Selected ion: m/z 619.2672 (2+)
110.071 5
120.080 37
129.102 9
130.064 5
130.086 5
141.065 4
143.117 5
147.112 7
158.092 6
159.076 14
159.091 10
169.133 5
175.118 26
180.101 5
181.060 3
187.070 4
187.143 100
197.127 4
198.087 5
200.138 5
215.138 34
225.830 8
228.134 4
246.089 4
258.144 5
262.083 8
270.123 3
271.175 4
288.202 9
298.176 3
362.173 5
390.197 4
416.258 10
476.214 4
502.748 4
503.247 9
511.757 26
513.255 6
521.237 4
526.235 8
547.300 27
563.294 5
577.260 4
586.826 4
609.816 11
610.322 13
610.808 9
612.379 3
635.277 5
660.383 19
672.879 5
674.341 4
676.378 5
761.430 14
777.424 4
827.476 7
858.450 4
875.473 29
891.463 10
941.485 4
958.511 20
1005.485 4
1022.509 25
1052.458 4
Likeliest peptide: DAFT[Dehydrated]WNMNEK - more likely than not
Annotation: 147.112 = y1; 390.197 = y3; 521.237 = y4; 635.277 = y5; 526.235 = y8²⁺; 187.070 = b2; 129.102 = y1-H2O; 130.086 = y1-NH3; 258.144 = y2-H2O; 159.076 = a2; 120.080 = imm F; 159.091 = imm W

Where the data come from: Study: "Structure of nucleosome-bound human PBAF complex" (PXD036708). organism=Homo sapiens. Digestion of the proteins employed trypsin. How were the spectra acquired? On Q Exactive, using HCD.